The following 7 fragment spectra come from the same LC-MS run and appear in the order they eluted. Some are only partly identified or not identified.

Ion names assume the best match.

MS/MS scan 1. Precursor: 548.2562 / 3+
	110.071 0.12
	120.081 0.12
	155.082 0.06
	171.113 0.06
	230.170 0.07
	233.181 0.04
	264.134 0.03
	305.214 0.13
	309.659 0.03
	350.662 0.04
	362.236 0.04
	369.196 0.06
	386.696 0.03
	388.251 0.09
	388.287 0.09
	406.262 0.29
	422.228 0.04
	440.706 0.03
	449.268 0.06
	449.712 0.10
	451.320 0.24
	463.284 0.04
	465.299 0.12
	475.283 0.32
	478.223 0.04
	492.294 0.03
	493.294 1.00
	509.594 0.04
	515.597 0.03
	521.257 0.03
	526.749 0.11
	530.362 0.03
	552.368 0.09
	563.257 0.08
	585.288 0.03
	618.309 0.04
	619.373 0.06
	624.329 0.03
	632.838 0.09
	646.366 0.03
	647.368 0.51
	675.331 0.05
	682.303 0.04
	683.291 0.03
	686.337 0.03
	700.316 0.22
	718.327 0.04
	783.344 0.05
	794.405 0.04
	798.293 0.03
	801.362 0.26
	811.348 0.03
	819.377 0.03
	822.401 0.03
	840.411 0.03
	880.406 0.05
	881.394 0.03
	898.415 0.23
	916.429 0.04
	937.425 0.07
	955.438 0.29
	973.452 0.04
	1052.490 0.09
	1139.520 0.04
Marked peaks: {"110.071": "Imm-H", "120.081": "Imm-F", "155.082": "int PG", "305.214": "tag ion", "350.662": "y(6)-H3PO4 2+", "406.262": "b(1)", "449.712": "y(8)-H3PO4 2+", "465.299": "a(2)", "475.283": "b(2)-H2O", "478.223": "y(9)-H3PO4 2+", "493.294": "b(2)", "515.597": "precursor-H3PO4 3+", "526.749": "y(10)-H3PO4 2+", "563.257": "y(5)-H3PO4", "619.373": "a(4)", "632.838": "b(10)-H3PO4 2+", "647.368": "b(4)", "700.316": "y(6)-H3PO4", "798.293": "y(6)", "801.362": "y(7)-H3PO4", "898.415": "y(8)-H3PO4", "955.438": "y(9)-H3PO4", "1052.490": "y(10)-H3PO4", "1139.520": "y(11)-H3PO4"}
Leading candidate: [+304.2071]-TSPGPTHRGS[+79.9663]FD
How sure: secure
Monoisotopic mass: 1641.7473 Da
Precursor error: -0.3 ppm
Protein's organism: Homo sapiens

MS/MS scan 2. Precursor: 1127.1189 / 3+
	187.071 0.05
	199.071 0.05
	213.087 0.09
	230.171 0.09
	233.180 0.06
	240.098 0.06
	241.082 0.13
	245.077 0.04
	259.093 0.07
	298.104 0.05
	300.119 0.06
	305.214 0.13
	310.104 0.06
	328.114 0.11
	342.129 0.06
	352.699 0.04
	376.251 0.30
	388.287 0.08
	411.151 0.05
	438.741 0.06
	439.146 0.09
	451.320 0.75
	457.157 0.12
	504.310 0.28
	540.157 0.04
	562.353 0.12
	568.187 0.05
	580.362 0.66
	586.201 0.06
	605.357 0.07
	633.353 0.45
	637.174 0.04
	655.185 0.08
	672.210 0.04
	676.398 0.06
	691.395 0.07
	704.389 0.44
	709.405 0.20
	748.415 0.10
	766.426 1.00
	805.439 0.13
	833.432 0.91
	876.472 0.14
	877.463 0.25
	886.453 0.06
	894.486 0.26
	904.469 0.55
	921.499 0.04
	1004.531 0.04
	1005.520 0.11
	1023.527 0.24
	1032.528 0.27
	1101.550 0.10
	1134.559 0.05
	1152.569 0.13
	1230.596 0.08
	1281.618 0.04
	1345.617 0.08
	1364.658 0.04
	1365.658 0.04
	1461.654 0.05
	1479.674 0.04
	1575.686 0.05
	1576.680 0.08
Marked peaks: {"187.071": "int GE", "241.082": "int EE-H2O", "245.077": "int ED", "259.093": "int EE", "305.214": "tag ion", "376.251": "b(1)", "438.741": "y(5)-H2O 2+", "451.320": "y(1)", "504.310": "b(2)", "562.353": "y(2)-H2O", "580.362": "y(2)", "605.357": "a(3)", "633.353": "b(3)", "676.398": "a(4)", "691.395": "y(3)-H2O", "704.389": "b(4)", "709.405": "y(3)", "748.415": "y(4)-H2O", "766.426": "y(4)", "805.439": "a(5)", "833.432": "b(5)", "876.472": "y(5)-H2O", "877.463": "y(5)-NH3", "886.453": "b(6)-H2O", "894.486": "y(5)", "904.469": "b(6)", "1004.531": "a(7)", "1005.520": "y(6)-H2O", "1023.527": "y(6)", "1032.528": "b(7)", "1101.550": "b(8)-H3PO4", "1134.559": "y(7)-H2O", "1152.569": "y(7)", "1230.596": "b(9)-H3PO4", "1281.618": "y(8)", "1345.617": "b(10)-H3PO4", "1364.658": "y(9)-H3PO4", "1365.658": "y(9)-H3PO4 iso1", "1479.674": "y(10)-H3PO4", "1575.686": "b(12)-H3PO4", "1576.680": "b(12)-H3PO4 iso1"}
Leading candidate: [+304.2071]-AQEAEAQS[+79.9663]EDDDEDT[+79.9663]EEEQGEEK[+304.2071]
How sure: secure
Monoisotopic mass: 3378.3318 Da
Precursor error: +0.9 ppm
Protein's organism: Homo sapiens

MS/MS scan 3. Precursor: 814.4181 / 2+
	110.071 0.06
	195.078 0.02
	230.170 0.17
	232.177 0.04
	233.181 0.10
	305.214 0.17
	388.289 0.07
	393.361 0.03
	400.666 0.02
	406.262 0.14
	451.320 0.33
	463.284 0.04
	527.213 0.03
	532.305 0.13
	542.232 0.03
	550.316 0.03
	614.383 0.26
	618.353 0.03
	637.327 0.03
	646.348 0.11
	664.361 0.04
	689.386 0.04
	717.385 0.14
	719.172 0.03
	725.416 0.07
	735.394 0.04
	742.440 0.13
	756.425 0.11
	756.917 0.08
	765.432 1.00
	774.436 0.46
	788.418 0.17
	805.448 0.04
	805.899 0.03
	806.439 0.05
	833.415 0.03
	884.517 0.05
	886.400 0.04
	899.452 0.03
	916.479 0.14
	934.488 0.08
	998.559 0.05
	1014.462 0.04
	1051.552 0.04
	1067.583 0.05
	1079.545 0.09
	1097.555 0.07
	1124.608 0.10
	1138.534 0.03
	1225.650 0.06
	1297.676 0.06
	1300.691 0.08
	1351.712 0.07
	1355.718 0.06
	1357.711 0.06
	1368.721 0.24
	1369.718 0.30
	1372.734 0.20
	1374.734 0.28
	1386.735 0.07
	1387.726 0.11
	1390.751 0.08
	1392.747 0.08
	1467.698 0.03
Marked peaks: {"305.214": "tag ion", "406.262": "b(1)", "451.320": "y(1)", "463.284": "b(2)", "532.305": "b(3)-H3PO4", "614.383": "y(2)", "646.348": "b(4)-H3PO4", "717.385": "b(5)-H3PO4", "725.416": "y(3)-NH3", "742.440": "y(3)", "765.432": "precursor-H3PO4 2+", "788.418": "b(6)-H3PO4", "884.517": "y(5)", "886.400": "b(6)", "916.479": "b(7)-H3PO4", "998.559": "y(6)", "1014.462": "b(7)", "1067.583": "y(7)-H3PO4", "1079.545": "b(8)-H3PO4", "1124.608": "y(8)-H3PO4"}
Leading candidate: [+304.2071]-TGS[+79.9663]NAAQYK[+304.2071]
How sure: secure
Monoisotopic mass: 1626.8264 Da
Precursor error: -2.9 ppm
Protein's organism: Homo sapiens

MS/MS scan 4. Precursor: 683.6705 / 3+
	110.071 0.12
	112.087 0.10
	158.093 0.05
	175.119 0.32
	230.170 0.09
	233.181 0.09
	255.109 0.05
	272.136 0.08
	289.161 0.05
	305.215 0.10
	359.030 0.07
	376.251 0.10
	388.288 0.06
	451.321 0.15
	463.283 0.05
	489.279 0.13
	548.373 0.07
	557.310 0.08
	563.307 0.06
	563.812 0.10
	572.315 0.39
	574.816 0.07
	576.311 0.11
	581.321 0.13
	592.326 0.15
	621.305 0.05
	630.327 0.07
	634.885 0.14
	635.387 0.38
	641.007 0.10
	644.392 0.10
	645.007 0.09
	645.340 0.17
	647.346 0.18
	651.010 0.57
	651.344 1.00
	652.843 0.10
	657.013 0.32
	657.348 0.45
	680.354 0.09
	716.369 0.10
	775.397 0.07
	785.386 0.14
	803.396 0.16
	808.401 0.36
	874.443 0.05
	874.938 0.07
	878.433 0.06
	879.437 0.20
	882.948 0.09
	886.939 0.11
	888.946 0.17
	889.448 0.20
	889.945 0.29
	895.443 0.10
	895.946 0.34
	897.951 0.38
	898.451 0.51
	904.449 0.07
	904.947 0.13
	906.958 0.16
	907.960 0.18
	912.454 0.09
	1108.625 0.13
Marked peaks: {"112.087": "Imm-R-NH3", "158.093": "y(1)-NH3", "175.119": "y(1)", "272.136": "y(2)-NH3", "289.161": "y(2)", "305.215": "tag ion", "376.251": "b(1)", "463.283": "b(2)", "489.279": "y(4)", "572.315": "y(11)-H3PO4 2+", "574.816": "b(8) 2+", "576.311": "y(5)", "592.326": "b(3)", "621.305": "y(11) 2+", "630.327": "y(6)-NH3", "647.346": "y(6)", "651.010": "precursor-H3PO4 3+", "651.344": "precursor-H3PO4 3+ iso1", "652.843": "b(10)-H3PO4 2+", "680.354": "y(13)-H3PO4 2+", "716.369": "y(7)-H3PO4", "775.397": "b(13)-H3PO4 2+", "803.396": "y(8)-H3PO4", "808.401": "b(5)", "879.437": "b(6)", "888.946": "b(15)-H3PO4 2+", "889.448": "b(15)-H3PO4 2+ iso1", "889.945": "b(15)-H3PO4 2+ iso2"}
Leading candidate: [+304.2071]-ASETDALRSS[+79.9663]ASSLNR
How sure: probable
Next best: [+304.2071]-ASETDALRS[+79.9663]SASSLNR (outside chance)
Monoisotopic mass: 2047.9860 Da
Precursor error: +1.8 ppm
Protein's organism: Homo sapiens

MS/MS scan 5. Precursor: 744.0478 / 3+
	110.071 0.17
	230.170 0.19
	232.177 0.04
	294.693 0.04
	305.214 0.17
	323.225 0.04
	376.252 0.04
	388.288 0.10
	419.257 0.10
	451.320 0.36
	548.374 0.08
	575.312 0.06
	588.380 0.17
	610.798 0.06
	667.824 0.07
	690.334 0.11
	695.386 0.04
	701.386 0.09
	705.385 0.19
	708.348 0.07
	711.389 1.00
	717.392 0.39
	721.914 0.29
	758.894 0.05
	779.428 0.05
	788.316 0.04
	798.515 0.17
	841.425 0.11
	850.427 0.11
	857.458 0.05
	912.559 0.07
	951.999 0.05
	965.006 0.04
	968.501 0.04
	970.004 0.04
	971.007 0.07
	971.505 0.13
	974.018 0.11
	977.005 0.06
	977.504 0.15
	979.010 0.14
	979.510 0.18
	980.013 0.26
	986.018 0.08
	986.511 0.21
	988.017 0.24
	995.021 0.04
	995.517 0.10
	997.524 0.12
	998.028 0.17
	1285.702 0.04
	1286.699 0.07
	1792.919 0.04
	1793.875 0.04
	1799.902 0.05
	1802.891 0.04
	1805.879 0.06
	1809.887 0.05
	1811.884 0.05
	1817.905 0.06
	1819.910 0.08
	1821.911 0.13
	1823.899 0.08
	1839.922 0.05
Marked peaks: {"110.071": "Imm-H", "294.693": "y(2) 2+", "305.214": "tag ion", "419.257": "b(1)", "451.320": "y(1)", "575.312": "b(3)-H3PO4", "588.380": "y(2)", "667.824": "b(9)-H3PO4 2+", "690.334": "b(4)-H3PO4", "711.389": "precursor-H3PO4 3+", "721.914": "y(9) 2+", "779.428": "y(10) 2+", "788.316": "b(4)", "798.515": "y(4)", "841.425": "b(12)-H3PO4 2+", "857.458": "y(12)-H3PO4 2+", "912.559": "y(5)", "1793.875": "y(12)-H2O", "1811.884": "y(12)"}
Leading candidate: [+304.2071]-NSS[+79.9663]DTC[+57.0215]LRNPLHK[+304.2071]
How sure: uncertain
Next best: [+304.2071]-NS[+79.9663]SDTC[+57.0215]LRNPLHK[+304.2071] (outside chance)
Protein's organism: Homo sapiens

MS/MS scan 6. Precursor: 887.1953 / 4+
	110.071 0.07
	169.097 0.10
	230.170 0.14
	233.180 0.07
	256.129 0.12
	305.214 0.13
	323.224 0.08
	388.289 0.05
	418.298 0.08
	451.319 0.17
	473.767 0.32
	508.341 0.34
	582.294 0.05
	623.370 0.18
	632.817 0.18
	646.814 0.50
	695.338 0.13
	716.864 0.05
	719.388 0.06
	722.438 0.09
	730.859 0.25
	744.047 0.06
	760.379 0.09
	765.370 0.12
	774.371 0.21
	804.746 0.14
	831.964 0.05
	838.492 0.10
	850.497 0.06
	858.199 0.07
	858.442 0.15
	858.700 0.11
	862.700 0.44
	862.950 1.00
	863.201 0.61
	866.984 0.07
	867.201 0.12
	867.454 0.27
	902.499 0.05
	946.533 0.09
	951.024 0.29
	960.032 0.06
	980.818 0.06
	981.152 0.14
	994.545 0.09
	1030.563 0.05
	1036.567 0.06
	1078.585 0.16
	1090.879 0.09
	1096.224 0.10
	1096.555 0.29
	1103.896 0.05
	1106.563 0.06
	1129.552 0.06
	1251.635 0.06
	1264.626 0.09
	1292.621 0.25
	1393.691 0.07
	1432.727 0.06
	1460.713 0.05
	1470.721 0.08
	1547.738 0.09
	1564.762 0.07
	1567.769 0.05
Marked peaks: {"169.097": "int PA", "256.129": "int PAS", "305.214": "tag ion", "418.298": "b(1)", "451.319": "y(1)", "473.767": "b(5) 2+", "508.341": "y(2)", "582.294": "b(7) 2+", "623.370": "y(3)", "646.814": "b(8) 2+", "695.338": "b(9) 2+", "722.438": "y(4)", "730.859": "b(10) 2+", "765.370": "b(11)-H2O 2+", "774.371": "b(11) 2+", "850.497": "y(5)", "862.700": "precursor-H3PO4 4+", "862.950": "precursor-H3PO4 4+ iso1", "863.201": "precursor-H3PO4 4+ iso2", "866.984": "y(14)-H3PO4 2+", "902.499": "y(15)-H3PO4 2+", "946.533": "b(5)", "951.024": "y(16)-H3PO4 2+", "994.545": "y(17)-H3PO4 2+", "1036.567": "y(7)", "1078.585": "y(19)-H3PO4 2+", "1106.563": "b(6)", "1251.635": "y(22)-H3PO4 2+", "1264.626": "a(8)", "1292.621": "b(8)", "1460.713": "b(10)", "1470.721": "b(25)-H3PO4 2+", "1547.738": "b(11)"}
Leading candidate: [+304.2071]-LREQDC[+57.0215]GEPASPAAS[+79.9663]ISRLSGEQVDGK[+304.2071]
How sure: outside chance
Next best: [+304.2071]-LREQDC[+57.0215]GEPASPAASIS[+79.9663]RLSGEQVDGK[+304.2071] (outside chance); [+304.2071]-LREQDC[+57.0215]GEPASPAASISRLS[+79.9663]GEQVDGK[+304.2071] (outside chance)
Protein's organism: Homo sapiens

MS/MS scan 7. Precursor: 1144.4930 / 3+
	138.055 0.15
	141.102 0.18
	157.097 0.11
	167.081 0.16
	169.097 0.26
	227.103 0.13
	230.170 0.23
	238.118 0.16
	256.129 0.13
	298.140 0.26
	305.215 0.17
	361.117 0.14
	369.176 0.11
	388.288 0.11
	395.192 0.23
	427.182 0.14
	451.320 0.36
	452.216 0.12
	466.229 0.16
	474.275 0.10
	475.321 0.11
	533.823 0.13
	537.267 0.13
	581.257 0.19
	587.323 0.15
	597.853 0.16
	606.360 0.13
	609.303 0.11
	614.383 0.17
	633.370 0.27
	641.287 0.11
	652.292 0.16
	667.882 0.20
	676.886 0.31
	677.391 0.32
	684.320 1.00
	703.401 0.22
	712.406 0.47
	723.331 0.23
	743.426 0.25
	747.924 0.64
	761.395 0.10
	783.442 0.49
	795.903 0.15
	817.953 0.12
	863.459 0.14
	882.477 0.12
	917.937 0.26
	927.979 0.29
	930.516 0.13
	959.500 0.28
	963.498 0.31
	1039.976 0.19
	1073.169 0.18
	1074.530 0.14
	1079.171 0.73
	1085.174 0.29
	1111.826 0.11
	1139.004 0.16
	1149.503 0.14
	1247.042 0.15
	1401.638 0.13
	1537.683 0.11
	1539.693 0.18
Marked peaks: {"305.215": "tag ion", "451.320": "y(1)", "474.275": "b(7) 2+", "475.321": "b(2)", "587.323": "b(9) 2+", "606.360": "b(3)", "614.383": "y(2)", "743.426": "y(3)", "761.395": "b(12) 2+", "795.903": "b(13)-H3PO4 2+", "917.937": "b(15)-H3PO4 2+", "930.516": "b(7)-NH3", "959.500": "y(5)", "1039.976": "b(17)-H3PO4 2+", "1074.530": "y(6)", "1111.826": "precursor-H3PO4 3+", "1401.638": "y(9)-H3PO4"}
Leading candidate: [+304.2071]-GLMAGGRPEGQYS[+79.9663]EDEDT[+79.9663]DTDEYK[+304.2071]
How sure: secure
Monoisotopic mass: 3430.4446 Da
Precursor error: +3.6 ppm
Protein's organism: Homo sapiens

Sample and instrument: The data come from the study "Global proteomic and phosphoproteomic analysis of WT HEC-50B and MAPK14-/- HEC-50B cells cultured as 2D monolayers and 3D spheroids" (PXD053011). Sample: Homo sapiens. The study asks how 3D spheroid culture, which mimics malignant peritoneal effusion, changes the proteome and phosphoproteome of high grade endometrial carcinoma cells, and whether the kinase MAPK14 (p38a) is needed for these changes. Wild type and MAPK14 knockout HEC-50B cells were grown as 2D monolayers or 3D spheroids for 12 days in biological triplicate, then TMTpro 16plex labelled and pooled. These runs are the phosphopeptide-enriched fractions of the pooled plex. Proteolysis: trypsin. Fragmentation was carried out by HCD, with Orbitrap Exploris 480 as the instrument.